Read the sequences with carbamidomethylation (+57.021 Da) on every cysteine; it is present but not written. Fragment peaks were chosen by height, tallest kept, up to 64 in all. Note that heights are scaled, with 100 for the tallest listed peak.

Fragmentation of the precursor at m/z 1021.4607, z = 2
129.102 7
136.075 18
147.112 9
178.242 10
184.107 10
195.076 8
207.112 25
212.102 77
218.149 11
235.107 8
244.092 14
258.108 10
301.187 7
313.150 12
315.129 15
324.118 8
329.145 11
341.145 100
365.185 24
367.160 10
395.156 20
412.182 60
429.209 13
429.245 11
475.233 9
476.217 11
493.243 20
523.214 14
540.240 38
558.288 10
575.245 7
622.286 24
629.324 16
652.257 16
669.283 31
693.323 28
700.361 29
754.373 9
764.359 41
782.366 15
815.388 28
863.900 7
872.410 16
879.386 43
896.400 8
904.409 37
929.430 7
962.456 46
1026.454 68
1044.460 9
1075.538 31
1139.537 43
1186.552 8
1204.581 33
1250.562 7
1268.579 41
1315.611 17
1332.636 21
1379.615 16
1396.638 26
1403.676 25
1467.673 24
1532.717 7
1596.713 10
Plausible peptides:
1. AYPNEAQELFN(deam)AAEQM(ox)AK (very strong)
PTMs: deamidation on N11 and oxidation on M16
Elemental formula: C88H132N22O32S
Theoretical neutral mass: 2040.9099 Da
Explained intensity: 79%
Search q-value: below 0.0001
Neutral mass: 2040.907 Da
Order not shown by the fragments: A1-Y2, P3-N4
Ion assignments: 129.102 y1-18, 136.075 imm Y, 147.112 y1, 207.112 a2, 218.149 y2, 235.107 b2, 258.108 internal-N(deam)AA, 301.187 y3-64, 315.129 internal-NEA, 329.145 internal-EAQ, 341.145 internal-PNE, 365.185 y3, 412.182 internal-PNEA, 429.245 y4-64, 475.233 y4-18, 476.217 y4-17, 493.243 y4, 540.240 internal-PNEAQ, 558.288 y5-64, 575.245 b5, 622.286 y5, 629.324 y6-64, 669.283 internal-PNEAQE, 693.323 y6, 700.361 y7-64, 764.359 y7, 815.388 y8-64, 872.410 y16-64^2, 879.386 y8, 904.409 y16^2, 962.456 y9-64, 1026.454 y9, 1075.538 y10-64, 1139.537 y10, 1204.581 y11-64, 1250.562 y11-18, 1268.579 y11, 1332.636 y12-64, 1379.615 y12-17, 1396.638 y12, 1403.676 y13-64, 1467.673 y13, 1532.717 y14-64, 1596.713 y14

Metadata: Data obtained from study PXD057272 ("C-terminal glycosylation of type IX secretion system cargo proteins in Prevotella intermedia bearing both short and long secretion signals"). Sample: Prevotella intermedia ATCC 25611 = DSM 20706. Conditions of this sample: strain: ATCC 25611; medium: brain-heart infusion and tryptic soy broth with hemin, vitamin K and cysteine; time: 24 h growth. Digestion enzyme: trypsin. The fragmentation method was HCD, and the measurements were made on Orbitrap Fusion Lumos.